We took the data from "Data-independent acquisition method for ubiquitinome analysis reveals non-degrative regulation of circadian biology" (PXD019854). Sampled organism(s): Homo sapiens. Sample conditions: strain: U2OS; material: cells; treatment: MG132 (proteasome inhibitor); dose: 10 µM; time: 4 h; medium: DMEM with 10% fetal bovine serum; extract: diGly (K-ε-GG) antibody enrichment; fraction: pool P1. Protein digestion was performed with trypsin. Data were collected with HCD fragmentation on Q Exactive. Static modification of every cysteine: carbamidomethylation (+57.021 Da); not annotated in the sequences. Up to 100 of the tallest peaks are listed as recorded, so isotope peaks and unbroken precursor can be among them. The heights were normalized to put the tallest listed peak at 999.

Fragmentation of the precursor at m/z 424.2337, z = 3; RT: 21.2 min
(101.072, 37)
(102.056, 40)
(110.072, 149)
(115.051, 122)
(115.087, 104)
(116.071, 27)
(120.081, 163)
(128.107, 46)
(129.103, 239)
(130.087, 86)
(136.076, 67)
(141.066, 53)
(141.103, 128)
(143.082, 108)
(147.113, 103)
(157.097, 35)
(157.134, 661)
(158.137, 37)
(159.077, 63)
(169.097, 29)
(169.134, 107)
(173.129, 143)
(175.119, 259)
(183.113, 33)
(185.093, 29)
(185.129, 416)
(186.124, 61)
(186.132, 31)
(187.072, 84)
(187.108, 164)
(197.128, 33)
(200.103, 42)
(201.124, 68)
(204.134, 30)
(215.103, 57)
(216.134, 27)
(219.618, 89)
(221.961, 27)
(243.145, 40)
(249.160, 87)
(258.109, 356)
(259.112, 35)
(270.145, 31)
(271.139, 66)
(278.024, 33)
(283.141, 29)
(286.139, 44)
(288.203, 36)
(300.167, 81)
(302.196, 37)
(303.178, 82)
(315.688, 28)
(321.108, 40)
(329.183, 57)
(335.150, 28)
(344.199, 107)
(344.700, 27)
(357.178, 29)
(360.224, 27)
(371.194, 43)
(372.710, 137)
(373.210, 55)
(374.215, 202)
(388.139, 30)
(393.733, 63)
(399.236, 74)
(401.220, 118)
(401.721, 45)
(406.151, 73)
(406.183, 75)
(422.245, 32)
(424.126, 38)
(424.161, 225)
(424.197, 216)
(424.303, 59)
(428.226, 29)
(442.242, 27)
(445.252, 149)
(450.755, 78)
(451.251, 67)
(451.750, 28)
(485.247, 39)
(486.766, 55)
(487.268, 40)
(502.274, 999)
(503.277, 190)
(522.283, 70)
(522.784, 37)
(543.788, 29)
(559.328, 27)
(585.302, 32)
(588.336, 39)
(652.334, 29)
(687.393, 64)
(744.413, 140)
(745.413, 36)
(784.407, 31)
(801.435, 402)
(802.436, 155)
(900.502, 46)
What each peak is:
  175.12 y1
  303.18 y2
  374.22 y3
  445.25 y4
  502.27 y5
  744.41 y6
  372.71 y6^2
  801.44 y7
  401.22 y7^2
  900.50 y8
  450.76 y8^2
  543.79 y10^2
  185.13 b2
  371.19 b4
  428.23 y4-NH3
  485.25 y5-NH3
  784.41 y7-NH3
  442.24 y8-NH3^2
  157.13 a2
  115.09 internal AA-CO
  129.10 internal VG-CO
  143.08 internal AA
  157.10 internal VG
  159.08 internal AD-CO
  187.07 internal AD
  187.11 internal DV-CO
  200.10 internal AQ
  215.10 internal DV
  258.11 internal AAD
  271.14 internal AAQ
  286.14 internal ADV
  300.17 internal GK(+114.04)
  357.18 internal AADV
  399.24 internal VGK(+114.04)
  101.07 imm Q
  158.14 a2 isotope
  186.13 b2 isotope
  259.11 internal AAD isotope
  373.21 y6^2 isotope
  401.72 y7^2 isotope
  503.28 y5 isotope
  745.41 y6 isotope
  802.44 y7 isotope
Match: LAADVGK(+114.04)GAAQR, 0.99
Mods: a diglycine remnant of ubiquitin on K7
Cleavages seen: 9 of 11
Species: Homo sapiens
Residues the ladder does not order: L1-A2, A3-D4